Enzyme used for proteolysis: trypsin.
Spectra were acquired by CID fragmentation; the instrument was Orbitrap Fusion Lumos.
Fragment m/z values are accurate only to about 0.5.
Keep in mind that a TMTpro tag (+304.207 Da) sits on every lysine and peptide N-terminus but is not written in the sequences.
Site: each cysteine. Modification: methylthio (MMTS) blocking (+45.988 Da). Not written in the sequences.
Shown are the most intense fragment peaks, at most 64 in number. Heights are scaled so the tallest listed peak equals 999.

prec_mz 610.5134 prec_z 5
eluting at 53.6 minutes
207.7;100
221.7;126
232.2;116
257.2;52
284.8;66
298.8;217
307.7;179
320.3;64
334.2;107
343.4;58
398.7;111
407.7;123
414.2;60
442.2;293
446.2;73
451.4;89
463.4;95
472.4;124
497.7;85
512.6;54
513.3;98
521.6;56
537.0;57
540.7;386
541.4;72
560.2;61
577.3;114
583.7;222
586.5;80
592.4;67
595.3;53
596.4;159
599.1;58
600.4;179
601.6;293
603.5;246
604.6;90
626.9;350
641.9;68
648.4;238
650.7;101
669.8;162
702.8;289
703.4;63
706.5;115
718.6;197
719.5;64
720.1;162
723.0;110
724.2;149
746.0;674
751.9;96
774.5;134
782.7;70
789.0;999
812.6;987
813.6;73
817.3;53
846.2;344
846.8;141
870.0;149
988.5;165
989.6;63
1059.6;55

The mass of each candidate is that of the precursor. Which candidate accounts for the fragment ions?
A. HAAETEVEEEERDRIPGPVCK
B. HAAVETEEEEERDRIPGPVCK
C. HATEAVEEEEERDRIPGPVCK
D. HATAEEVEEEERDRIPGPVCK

D fits best. The b and y ion matches total 23 for A, 22 for B, 23 for C and 27 for D.

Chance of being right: 0.99
Ion assignments: 221.7 [b1++] | 257.2 [b2++] | 307.7 [b3++] | 343.4 [b4++] | 398.7 [y4++ or b5-H2O++] | 407.7 [b5++] | 414.2 [a1] | 442.2 [b1] | 451.4 [y1] | 472.4 [b6++] | 513.3 [b2] | 540.7 [y11+++] | 586.5 [b8++ or a3] | 596.4 [b3-H2O] | 600.4 [y2] | 626.9 [y13+++] | 650.7 [b9++] | 669.8 [y14+++] | 702.8 [y15+++] | 706.5 [b10-H2O++] | 746.0 [y10++ or y16+++] | 751.9 [b17+++] | 789.0 [y17+++] | 812.6 [y18+++] | 846.2 [y19+++] | 870.0 [y20+++]